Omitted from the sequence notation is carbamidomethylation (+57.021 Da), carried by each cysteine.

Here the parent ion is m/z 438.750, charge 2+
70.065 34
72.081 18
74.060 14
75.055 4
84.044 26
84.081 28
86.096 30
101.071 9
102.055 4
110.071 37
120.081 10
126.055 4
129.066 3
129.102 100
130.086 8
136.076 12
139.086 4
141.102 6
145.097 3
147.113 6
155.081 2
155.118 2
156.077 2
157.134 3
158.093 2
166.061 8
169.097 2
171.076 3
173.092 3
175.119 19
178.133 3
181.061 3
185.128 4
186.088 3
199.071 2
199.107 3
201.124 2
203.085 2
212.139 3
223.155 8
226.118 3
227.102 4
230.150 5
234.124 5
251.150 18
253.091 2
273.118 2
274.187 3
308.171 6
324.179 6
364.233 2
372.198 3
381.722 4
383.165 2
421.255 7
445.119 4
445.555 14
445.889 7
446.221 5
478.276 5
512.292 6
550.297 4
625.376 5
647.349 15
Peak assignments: y1+ (175.119); y2+ (274.187); y3+ (421.255); y4+ (550.297); y5+ (647.349); y5++ (324.179); b2+ (230.150); y1-NH3+ (158.093); b2-H2O+ (212.139); a1+ (74.060); immonium P (70.065); immonium V (72.081); immonium E-H2O (84.044); immonium K-NH3 (84.081); immonium E (102.055); immonium F (120.081)
Best hit: TKPEFVR, 0.99
Formula: C40H65N11O11; Bond coverage: 5 of 6; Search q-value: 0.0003

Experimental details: The peptides come from proteins digested with trypsin. For these measurements the instrument was Q Exactive and fragmentation was done by HCD.